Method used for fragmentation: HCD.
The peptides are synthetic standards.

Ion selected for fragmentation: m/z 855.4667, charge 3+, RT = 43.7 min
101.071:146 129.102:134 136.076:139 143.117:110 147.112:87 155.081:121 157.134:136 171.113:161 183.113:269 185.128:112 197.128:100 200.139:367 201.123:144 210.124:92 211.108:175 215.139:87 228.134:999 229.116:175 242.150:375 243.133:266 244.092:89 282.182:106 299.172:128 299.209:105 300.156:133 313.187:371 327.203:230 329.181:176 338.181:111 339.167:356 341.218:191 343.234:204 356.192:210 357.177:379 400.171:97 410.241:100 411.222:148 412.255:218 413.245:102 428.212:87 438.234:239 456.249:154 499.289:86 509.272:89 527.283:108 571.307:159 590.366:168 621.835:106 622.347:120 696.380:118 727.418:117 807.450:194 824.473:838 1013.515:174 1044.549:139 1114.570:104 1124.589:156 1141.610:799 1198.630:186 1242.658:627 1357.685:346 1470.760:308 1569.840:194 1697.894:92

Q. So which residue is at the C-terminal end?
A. K = lysine.

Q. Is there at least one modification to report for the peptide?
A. No modification to report.

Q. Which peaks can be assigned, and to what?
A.
y1: 147.11
y5: 590.37
y6: 727.42
y7: 824.47
y9: 1044.55
y10: 1141.61
y10++: 571.31
y11: 1242.66
y11++: 621.84
y12: 1357.69
y13: 1470.76
y14: 1569.84
y15: 1697.89
b3: 228.13
b4: 357.18
b5: 456.25
b6: 527.28
y1-H2O: 129.10
y7-NH3: 807.45
y10-NH3: 1124.59
b3-H2O: 210.12
b4-H2O: 339.17
b5-H2O: 438.23
b6-H2O: 509.27
b7-H2O: 622.35
a3: 200.14
a4: 329.18
a6: 499.29
GL-CO internal: 143.12
PG internal: 155.08
AL-CO internal: 157.13
GL internal: 171.11
LS-H2O internal: 183.11
AL internal: 185.13
LS internal: 201.12
EV-H2O internal: 211.11
LE-CO internal: 215.14
EV internal: 229.12
LQ internal: 242.15
LE internal: 243.13
GLE internal: 300.16
ALQ internal: 313.19
VQV internal: 327.20
LQV internal: 341.22
QVQ internal: 356.19
VALQ internal: 412.26
Imm-Q: 101.07
Imm-Y: 136.08

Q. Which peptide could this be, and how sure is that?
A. GGLEVALQVQVLDTPGYPHSRLSK [high, 99%]